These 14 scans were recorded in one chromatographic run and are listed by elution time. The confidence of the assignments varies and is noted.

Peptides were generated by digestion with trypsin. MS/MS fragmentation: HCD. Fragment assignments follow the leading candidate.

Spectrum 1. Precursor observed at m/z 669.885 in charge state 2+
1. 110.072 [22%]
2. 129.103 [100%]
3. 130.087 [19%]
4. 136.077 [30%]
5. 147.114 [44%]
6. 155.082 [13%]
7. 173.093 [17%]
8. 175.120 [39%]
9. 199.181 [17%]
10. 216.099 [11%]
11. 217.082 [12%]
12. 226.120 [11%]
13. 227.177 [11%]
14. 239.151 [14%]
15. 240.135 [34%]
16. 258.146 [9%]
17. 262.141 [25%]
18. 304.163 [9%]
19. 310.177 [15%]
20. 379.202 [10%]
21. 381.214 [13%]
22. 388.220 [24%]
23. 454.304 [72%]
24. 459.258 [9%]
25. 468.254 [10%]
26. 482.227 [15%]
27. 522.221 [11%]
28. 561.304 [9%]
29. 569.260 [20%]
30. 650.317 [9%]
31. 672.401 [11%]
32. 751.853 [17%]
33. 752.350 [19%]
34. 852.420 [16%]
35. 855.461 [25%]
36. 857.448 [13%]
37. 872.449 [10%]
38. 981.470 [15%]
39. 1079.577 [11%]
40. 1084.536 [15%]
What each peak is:
147.114 → y1+ +K
388.220 → y4+ +PGS
459.258 → y5+ +A
855.461 → y9+
227.177 → b2+ +II
129.103 → y1-H2O+
130.087 → y1-NH3+
199.181 → a2+
Rank 1: IIEKPEAVAPGSK
Confidence in the match: fairly confident, 90%
Other possibilities: nothing close

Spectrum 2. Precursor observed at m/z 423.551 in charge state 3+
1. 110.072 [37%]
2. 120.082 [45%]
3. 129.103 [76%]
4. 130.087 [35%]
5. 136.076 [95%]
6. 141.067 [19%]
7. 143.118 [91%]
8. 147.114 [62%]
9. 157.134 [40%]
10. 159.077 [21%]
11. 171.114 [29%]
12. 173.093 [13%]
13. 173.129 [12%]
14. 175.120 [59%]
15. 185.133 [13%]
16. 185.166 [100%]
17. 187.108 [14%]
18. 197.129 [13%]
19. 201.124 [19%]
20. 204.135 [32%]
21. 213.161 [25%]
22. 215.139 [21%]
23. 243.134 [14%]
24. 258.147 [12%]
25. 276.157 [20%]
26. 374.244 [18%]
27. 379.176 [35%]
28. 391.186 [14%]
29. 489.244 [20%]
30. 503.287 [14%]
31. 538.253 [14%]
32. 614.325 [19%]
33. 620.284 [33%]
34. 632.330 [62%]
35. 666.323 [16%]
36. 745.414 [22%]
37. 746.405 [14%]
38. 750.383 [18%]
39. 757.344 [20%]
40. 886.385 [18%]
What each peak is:
175.120 → y1+ +R
489.244 → y4+ +EGQ
620.284 → y5+ +M
757.344 → y6+ +H
379.176 → y6++
886.385 → y7+ +E
171.114 → b2+ +AV
143.118 → a2+
110.072 → immonium H
Rank 1: AVLVEHMEGQR
Confidence in the match: confident, 99%
Other possibilities: nothing close

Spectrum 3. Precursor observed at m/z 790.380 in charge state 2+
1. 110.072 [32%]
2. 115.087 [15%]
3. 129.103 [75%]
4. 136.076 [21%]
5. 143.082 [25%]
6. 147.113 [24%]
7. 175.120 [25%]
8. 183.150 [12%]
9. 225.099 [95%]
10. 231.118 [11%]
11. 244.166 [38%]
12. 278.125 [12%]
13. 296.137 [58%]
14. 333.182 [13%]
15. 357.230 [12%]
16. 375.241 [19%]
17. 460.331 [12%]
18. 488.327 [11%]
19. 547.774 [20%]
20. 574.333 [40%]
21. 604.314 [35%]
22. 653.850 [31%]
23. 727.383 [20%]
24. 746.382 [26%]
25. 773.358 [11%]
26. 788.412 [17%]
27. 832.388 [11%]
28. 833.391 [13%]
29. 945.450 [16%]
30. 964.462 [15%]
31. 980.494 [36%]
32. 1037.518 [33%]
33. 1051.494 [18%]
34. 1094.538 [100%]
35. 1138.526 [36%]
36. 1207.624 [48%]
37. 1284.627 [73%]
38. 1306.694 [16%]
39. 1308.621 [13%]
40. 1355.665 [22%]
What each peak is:
175.120 → y1+ +R
773.358 → y6+
945.450 → y8+ +TA
1284.627 → y11+ +PEL
1355.665 → y12+ +A
225.099 → b2+ +SH
296.137 → b3+ +A
278.125 → b3-H2O+
110.072 → immonium H
136.076 → immonium Y
Rank 1: SHAPELTAGYYNTR
Confidence in the match: fairly confident, 90%
Other possibilities: nothing close

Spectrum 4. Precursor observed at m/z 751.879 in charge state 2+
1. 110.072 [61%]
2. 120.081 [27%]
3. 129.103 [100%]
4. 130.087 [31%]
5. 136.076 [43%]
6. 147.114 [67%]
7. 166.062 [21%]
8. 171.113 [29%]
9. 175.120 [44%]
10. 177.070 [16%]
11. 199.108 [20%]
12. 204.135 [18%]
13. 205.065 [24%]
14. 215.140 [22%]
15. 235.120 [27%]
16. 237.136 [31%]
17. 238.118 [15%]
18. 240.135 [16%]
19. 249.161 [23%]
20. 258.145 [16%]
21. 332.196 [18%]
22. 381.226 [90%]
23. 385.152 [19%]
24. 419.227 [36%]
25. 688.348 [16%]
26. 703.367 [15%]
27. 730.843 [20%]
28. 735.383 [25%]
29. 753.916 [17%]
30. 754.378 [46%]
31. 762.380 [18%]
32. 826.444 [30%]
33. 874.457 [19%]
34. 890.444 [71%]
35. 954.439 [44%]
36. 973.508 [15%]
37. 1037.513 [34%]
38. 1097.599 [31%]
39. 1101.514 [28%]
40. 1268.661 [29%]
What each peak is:
147.114 → y1+ +K
874.457 → y7+
129.103 → y1-H2O+
130.087 → y1-NH3+
258.145 → y2-H2O+
249.161 → a2+
110.072 → immonium H
136.076 → immonium Y
Rank 1: LYGASHLELENEK
Confidence in the match: tentative, 60%
Other possibilities: something unlisted [tentative, 40%]

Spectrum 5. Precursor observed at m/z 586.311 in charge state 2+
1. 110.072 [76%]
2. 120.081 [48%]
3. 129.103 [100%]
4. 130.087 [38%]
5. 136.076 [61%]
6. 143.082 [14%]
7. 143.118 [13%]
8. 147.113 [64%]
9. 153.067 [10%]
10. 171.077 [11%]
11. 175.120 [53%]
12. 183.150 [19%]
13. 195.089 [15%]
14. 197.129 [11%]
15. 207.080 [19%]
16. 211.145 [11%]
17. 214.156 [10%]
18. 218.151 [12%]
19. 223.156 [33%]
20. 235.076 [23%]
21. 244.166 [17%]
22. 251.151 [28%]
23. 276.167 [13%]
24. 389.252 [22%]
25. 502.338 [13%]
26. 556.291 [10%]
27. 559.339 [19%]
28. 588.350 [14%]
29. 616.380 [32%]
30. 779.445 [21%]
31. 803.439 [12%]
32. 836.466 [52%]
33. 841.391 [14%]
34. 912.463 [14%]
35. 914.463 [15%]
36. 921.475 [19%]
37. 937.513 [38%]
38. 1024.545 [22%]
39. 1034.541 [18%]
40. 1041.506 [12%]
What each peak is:
147.113 → y1+ +K
218.151 → y2+ +A
921.475 → y9+
251.151 → b2+ +HL
841.391 → b8+
129.103 → y1-H2O+
130.087 → y1-NH3+
223.156 → a2+
110.072 → immonium H
Rank 1: HLSSMGLDLAK
Confidence in the match: confident, 99%
Other possibilities: nothing close

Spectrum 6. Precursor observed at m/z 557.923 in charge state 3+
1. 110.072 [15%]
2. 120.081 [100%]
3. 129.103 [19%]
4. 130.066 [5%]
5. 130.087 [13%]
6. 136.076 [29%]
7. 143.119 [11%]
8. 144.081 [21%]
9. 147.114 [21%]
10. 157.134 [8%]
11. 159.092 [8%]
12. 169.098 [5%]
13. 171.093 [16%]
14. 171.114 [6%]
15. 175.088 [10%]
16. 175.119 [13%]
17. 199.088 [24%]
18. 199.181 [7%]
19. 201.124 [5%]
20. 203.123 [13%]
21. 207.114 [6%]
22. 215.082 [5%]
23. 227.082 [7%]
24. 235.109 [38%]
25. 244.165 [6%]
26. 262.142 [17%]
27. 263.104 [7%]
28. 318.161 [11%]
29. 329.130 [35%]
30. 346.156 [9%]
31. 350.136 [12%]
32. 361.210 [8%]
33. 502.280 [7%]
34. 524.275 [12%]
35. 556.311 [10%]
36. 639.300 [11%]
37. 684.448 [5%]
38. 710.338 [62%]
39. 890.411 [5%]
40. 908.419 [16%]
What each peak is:
147.114 → y1+ +K
263.104 → b2+ +DF
129.103 → y1-H2O+
130.087 → y1-NH3+
235.109 → a2+
110.072 → immonium H
120.081 → immonium F
136.076 → immonium Y
Rank 1: DFMVQSHDASYMIK
Confidence in the match: tentative, 60%
Other possibilities: something unlisted [tentative, 40%]

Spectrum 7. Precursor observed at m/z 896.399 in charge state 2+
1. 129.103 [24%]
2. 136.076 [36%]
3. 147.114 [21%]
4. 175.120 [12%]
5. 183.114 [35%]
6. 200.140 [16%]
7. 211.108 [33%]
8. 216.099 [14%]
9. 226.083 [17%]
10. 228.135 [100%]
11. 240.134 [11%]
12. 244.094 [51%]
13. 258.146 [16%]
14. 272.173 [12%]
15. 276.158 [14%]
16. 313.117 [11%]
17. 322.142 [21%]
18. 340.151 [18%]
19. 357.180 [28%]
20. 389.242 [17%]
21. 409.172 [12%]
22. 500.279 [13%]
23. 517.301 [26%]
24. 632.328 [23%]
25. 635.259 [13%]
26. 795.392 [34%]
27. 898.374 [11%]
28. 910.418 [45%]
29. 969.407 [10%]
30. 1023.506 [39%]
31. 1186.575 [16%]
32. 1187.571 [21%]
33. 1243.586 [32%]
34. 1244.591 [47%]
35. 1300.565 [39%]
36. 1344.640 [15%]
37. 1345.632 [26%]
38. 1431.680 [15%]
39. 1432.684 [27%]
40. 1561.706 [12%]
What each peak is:
175.120 → y1+ +R
898.374 → y7+
969.407 → y8+ +A
1300.565 → y11+ +PAY
258.146 → b3+ +VAS
240.134 → b3-H2O+
136.076 → immonium Y
Rank 1: VASYAPAYAMNDEFSR
Confidence in the match: fairly confident, 90%
Other possibilities: nothing close

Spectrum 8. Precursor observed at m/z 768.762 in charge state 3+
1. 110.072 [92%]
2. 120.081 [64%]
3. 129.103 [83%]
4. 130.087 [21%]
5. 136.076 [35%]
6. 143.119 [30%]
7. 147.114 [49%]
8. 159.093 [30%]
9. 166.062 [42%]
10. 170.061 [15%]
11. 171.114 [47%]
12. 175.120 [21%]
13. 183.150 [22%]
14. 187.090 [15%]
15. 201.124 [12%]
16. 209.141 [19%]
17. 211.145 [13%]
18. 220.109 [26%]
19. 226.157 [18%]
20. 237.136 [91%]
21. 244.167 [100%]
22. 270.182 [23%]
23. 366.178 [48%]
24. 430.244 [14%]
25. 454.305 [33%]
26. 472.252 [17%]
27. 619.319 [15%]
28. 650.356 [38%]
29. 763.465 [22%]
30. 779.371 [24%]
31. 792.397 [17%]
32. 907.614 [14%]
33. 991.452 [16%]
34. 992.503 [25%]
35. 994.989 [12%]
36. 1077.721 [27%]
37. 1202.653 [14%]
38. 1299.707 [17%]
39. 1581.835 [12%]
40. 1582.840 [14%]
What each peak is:
147.114 → y1+ +K
244.167 → y2+ +P
454.305 → y4+ +PL
763.465 → y14++
237.136 → b2+ +VH
366.178 → b3+ +E
779.371 → b7+
991.452 → b9+ +PD
129.103 → y1-H2O+
130.087 → y1-NH3+
226.157 → y2-H2O+
209.141 → a2+
143.119 → GI-CO internal
171.114 → GI internal
183.150 → LP-CO internal
211.145 → LP internal
619.319 → PDVHGI internal
110.072 → immonium H
Rank 1: VHELNADPDVHGILVQLPLPK
Confidence in the match: fairly confident, 90%
Other possibilities: nothing close

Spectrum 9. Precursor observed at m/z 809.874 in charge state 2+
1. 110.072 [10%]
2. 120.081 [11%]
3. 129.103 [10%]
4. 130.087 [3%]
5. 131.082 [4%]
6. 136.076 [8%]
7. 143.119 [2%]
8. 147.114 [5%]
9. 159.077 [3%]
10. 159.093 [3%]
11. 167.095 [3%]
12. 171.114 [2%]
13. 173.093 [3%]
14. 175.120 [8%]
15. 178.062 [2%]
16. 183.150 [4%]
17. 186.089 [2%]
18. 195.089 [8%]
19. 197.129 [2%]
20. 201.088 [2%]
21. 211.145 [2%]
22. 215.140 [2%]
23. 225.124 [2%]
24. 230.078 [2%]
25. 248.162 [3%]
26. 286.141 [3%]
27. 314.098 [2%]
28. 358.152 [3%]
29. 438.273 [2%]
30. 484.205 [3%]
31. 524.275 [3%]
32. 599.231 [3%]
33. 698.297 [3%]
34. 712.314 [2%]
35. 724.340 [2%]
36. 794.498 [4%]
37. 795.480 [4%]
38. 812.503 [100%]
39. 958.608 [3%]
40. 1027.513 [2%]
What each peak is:
147.114 → y1+ +K
248.162 → y2+ +T
524.275 → y4+ +FE
1027.513 → y8+
159.077 → b2+ +SA
129.103 → y1-H2O+
130.087 → y1-NH3+
131.082 → a2+
120.081 → immonium F
Rank 1: SANDGFEQFVFETK
Confidence in the match: fairly confident, 90%
Other possibilities: nothing close

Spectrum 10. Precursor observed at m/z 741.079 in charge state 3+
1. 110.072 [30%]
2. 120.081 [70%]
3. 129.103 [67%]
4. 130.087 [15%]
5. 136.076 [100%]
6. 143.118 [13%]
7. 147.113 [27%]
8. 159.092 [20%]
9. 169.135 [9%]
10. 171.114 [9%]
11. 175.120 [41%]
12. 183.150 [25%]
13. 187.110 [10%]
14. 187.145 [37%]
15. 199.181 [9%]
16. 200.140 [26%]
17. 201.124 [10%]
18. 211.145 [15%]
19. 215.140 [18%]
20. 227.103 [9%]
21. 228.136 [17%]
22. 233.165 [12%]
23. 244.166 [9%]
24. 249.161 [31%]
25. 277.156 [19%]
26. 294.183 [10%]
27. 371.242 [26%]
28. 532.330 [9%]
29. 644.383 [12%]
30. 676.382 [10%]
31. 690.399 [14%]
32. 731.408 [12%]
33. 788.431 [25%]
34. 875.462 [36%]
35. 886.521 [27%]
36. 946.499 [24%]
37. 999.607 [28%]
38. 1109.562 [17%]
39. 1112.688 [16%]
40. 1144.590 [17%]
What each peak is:
175.120 → y1+ +R
294.183 → y5++
731.408 → y7+ +SG
788.431 → y8+ +G
875.462 → y9+ +S
946.499 → y10+ +A
1109.562 → y11+ +Y
215.140 → b2+ +LT
676.382 → b6+
886.521 → b8+ +PL
999.607 → b9+ +I
1112.688 → b10+ +L
187.145 → a2+
143.118 → GL-CO internal
171.114 → GL internal
183.150 → LP-CO internal
200.140 → NL-CO internal
211.145 → LP internal
228.136 → NL internal
249.161 → LY-CO internal
277.156 → LY internal
110.072 → immonium H
136.076 → immonium Y
Rank 1: LTHPNLPLILYASGSGGLLER
Confidence in the match: fairly confident, 90%
Other possibilities: nothing close

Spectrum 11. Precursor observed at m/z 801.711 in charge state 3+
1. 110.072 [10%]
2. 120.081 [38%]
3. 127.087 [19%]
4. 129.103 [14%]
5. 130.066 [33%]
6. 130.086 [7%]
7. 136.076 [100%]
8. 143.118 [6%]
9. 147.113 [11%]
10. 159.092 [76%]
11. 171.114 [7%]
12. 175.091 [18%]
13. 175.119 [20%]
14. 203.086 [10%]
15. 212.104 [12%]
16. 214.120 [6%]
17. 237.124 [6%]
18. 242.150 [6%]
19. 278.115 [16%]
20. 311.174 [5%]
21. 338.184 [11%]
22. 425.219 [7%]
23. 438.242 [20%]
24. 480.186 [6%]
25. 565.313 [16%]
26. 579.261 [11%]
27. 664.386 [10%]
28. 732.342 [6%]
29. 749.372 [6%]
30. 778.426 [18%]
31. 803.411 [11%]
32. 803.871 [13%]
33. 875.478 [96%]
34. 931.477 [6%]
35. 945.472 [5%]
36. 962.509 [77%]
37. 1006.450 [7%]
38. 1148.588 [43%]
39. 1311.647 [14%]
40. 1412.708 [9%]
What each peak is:
147.113 → y1+ +K
425.219 → y3+ +FM
931.477 → y7+
129.103 → y1-H2O+
130.086 → y1-NH3+
1006.450 → b9-H2O+
110.072 → immonium H
120.081 → immonium F
136.076 → immonium Y
Rank 1: NENHPMLTSVFDSPFVYFMK
Confidence in the match: tentative, 60%
Other possibilities: something unlisted [tentative, 40%]
Probable second peptide in the scan: AMYNVGLAGLTYWSPNVNIYR [z=3] - y1+ 175.119, b2+ 203.086, y2+ 338.184, y4+ 565.313, b5+ 579.261, y6+ 778.426, y7+ 875.478, y8+ 962.509, y9+ 1148.588, y10+ 1311.647

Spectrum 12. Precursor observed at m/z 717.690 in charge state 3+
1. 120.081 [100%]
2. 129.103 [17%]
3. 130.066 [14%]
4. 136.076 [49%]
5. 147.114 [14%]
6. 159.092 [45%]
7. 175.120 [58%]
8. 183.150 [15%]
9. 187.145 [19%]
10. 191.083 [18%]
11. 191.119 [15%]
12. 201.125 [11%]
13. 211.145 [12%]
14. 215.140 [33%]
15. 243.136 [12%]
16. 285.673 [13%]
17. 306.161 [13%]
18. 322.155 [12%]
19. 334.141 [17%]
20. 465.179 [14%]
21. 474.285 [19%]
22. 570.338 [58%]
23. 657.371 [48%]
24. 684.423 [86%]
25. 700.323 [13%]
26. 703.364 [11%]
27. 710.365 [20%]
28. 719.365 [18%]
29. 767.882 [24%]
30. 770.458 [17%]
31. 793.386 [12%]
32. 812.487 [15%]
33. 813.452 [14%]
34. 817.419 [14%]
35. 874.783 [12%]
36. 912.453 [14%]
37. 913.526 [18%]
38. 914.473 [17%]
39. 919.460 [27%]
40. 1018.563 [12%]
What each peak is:
175.120 → y1+ +R
570.338 → y5+
285.673 → y5++
657.371 → y6+ +S
770.458 → y7+ +L
334.141 → b3+ +AFD
191.119 → a2+
120.081 → immonium F
Rank 1: AFDVETVIFDDELSPGQLR
Confidence in the match: fairly confident, 90%
Other possibilities: nothing close

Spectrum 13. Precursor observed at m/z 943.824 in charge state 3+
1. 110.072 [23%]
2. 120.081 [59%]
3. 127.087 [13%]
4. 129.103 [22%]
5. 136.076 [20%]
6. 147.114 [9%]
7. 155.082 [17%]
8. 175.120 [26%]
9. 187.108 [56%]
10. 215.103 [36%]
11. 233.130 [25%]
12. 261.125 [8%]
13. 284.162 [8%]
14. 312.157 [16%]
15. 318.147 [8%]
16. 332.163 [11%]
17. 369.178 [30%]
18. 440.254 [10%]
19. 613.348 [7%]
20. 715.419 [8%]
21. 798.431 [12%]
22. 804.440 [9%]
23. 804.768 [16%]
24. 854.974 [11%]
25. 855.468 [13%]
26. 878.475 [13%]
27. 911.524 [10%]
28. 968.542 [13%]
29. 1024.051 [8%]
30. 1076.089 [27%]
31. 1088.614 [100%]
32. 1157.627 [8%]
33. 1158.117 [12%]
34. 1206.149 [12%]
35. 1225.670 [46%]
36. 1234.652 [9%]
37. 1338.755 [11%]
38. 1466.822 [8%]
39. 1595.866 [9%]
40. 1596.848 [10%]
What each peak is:
175.120 → y1+ +R
715.419 → y6+
878.475 → y7+ +Y
1088.614 → y9+ +PL
1225.670 → y10+ +H
613.348 → y10++
1338.755 → y11+ +I
1466.822 → y12+ +Q
1595.866 → y13+ +E
798.431 → y13++
854.974 → y14++ +L
911.524 → y15++ +L
968.542 → y16++ +N
1076.089 → y18++ +SQ
1157.627 → y19++ +Y
1206.149 → y20++ +P
1234.652 → y21++ +G
215.103 → b2+ +DV
1024.051 → y17-NH3++
187.108 → a2+
127.087 → GP-CO internal
155.082 → GP internal
233.130 → PY-CO internal
261.125 → PY internal
318.147 → GPY internal
110.072 → immonium H
120.081 → immonium F
136.076 → immonium Y
855.468 → y14++ isotope
Rank 1: DVFGPYSQNLLEQIHPLYNVVLDR
Confidence in the match: confident, 99%
Other possibilities: nothing close

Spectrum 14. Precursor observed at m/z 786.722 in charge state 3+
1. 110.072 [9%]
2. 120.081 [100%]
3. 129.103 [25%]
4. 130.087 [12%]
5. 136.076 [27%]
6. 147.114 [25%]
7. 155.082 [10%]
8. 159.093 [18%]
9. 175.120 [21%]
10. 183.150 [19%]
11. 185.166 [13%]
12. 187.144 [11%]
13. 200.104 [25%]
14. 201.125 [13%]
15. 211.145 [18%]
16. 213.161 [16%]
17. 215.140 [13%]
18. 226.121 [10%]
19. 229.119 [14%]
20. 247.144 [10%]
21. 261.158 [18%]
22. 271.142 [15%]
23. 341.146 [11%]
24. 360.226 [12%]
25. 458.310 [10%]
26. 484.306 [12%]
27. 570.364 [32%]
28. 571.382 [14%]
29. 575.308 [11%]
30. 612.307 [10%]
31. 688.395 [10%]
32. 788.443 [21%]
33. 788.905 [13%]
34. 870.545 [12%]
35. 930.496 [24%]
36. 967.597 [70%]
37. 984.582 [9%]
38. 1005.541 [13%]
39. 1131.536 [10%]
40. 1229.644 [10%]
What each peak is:
147.114 → y1+ +K
575.308 → y5+
688.395 → y6+ +L
930.496 → y8+ +NQ
1229.644 → y11+ +DAL
200.104 → b2+ +AQ
271.142 → b3+ +A
129.103 → y1-H2O+
130.087 → y1-NH3+
159.093 → immonium W
Rank 1: AQAWSDEDLLDALNQLEEGLK
Confidence in the match: fairly confident, 90%
Other possibilities: nothing close